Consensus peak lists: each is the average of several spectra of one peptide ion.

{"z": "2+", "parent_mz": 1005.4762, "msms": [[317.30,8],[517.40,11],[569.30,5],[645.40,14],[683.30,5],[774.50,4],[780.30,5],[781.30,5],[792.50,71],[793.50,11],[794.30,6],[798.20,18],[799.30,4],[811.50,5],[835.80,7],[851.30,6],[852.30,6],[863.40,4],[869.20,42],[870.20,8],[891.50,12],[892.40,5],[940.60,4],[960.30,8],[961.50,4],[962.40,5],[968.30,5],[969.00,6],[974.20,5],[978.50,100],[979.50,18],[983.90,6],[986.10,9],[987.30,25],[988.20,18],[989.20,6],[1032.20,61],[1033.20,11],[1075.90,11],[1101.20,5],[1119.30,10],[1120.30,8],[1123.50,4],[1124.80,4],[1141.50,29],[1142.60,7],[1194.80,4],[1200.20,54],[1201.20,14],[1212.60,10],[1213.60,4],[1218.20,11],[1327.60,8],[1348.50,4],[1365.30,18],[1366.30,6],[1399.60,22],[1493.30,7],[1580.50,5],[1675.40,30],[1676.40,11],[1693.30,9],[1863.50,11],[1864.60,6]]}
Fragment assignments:
- y3, 317.30
- y5, 517.40
- y6, 645.40
- y7, 792.50
- y8, 891.50
- y9, 978.50
- y10, 1141.50
- y11, 1212.60
- y12, 1327.60
- y15^2, 835.80
- b5, 569.30
- b6, 683.30
- b7, 798.20
- b8, 869.20
- b9, 1032.20
- b10, 1119.30
- b11, 1218.20
- b12, 1365.30
- b14, 1580.50
- b17, 1863.50
- y7-18, 774.50
- y10-18, 1123.50
- b7-18, 780.30
- b8-18, 851.30
- b8-17, 852.30
- b10-18, 1101.20
- b11-18, 1200.20
- b12-17, 1348.50
- y7 M+1, 793.50
- b7 M+1, 799.30
- b8 M+1, 870.20
- y9 M+1, 979.50
- b9 M+1, 1033.20
- b10 M+1, 1120.30
- y10 M+1, 1142.60
- b11-18 M+1, 1201.20
- y11 M+1, 1213.60
- b12 M+1, 1366.30
- b17 M+1, 1864.60
ID: Q[-17.0265]DLNDNDAYSVFQSIGLK
Confidence: very strong, 99%
Modified residues: cyclisation to pyroglutamate on Q1
Intensity explained: 74%
Bond coverage: 13 of 17
Source protein: Alpha-1-macroglobulin (A1m, Q63041)

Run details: The sample comes from Rattus norvegicus. Ions fragmented via CID. Fragments were measured at unit resolution, so match them within 0.5 m/z.